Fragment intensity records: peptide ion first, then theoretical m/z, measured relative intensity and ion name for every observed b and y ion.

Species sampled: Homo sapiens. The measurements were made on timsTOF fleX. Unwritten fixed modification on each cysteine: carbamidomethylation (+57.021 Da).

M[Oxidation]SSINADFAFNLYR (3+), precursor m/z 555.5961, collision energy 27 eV
(735.298 100) = b7
(712.378 87) = y5
(783.415 86) = y6
(338.182 67) = y2
(356.692 67) = y5²⁺
(549.234 65) = b5
(620.271 57) = b6
(565.309 53) = y4
(930.483 43) = y7
(953.403 11) = b9

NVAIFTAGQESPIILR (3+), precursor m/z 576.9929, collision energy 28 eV
(611.424 100) = y5
(1118.548 58) = b11
(506.793 52) = y9²⁺
(478.282 49) = y8²⁺
(902.473 49) = b9
(285.156 46) = b3
(666.370 43) = y12²⁺
(698.456 43) = y6
(398.240 41) = b4
(401.287 41) = y3
(955.557 39) = y8
(717.393 36) = b7
(1031.516 35) = b10
(646.356 33) = b6
(774.414 30) = b8
(545.308 28) = b5
(514.371 24) = y4
(1012.579 19) = y9
(1184.663 17) = y11
(827.499 14) = y7
(1083.616 12) = y10

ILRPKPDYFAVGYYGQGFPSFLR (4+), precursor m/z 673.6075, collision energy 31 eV
(619.356 100) = y5
(760.917 69) = b13²⁺
(679.385 64) = b12²⁺
(1008.526 52) = y9
(823.446 50) = y7
(601.340 48) = b10²⁺
(842.448 37) = b14²⁺
(383.277 36) = b3
(963.499 32) = b17²⁺
(766.425 31) = y6
(522.303 30) = y4

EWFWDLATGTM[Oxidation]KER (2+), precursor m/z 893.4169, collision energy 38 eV
(838.409 100) = y7
(316.129 93) = b2
(463.198 87) = b3
(1137.557 74) = y10
(909.446 71) = y8
(1022.530 70) = y9
(579.292 57) = y4
(877.388 53) = b6
(1323.636 33) = y11
(764.304 20) = b5

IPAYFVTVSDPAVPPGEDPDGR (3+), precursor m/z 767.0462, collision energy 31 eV
(470.212 100) = y9²⁺
(519.746 63) = y10²⁺
(939.417 42) = y9
(280.127 37) = y5²⁺
(745.311 29) = y7
(603.791 28) = y12²⁺
(555.265 28) = y11²⁺
(421.686 27) = y8²⁺
(688.290 27) = y6
(792.429 22) = b7
(1093.556 22) = b10
(444.220 19) = y4
(1009.479 17) = y19²⁺
(1360.715 17) = b13
(691.381 16) = b6
(1038.485 16) = y10
(891.497 15) = b8
(1093.524 14) = y21²⁺
(1261.646 10) = b12
(842.364 7) = y8
(978.529 3) = b9

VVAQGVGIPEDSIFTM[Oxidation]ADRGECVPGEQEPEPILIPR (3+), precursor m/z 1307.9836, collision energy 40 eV
(724.435 100) = b8
(611.351 49) = b7
(708.477 38) = y6
(455.261 35) = b5
(554.330 34) = b6
(498.340 33) = y4
(934.572 32) = y8
(1599.758 30) = y28²⁺
(1474.790 30) = y13

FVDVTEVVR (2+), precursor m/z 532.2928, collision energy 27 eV
(817.441 100) = y7
(603.346 31) = y5
(702.414 20) = y6
(362.171 17) = b3
(247.144 14) = b2
(502.298 10) = y4
(461.239 8) = b4
(691.330 5) = b6
(889.467 5) = b8
(373.256 4) = y3
(562.287 4) = b5
(916.510 4) = y8
(274.187 4) = y2
(790.398 1) = b7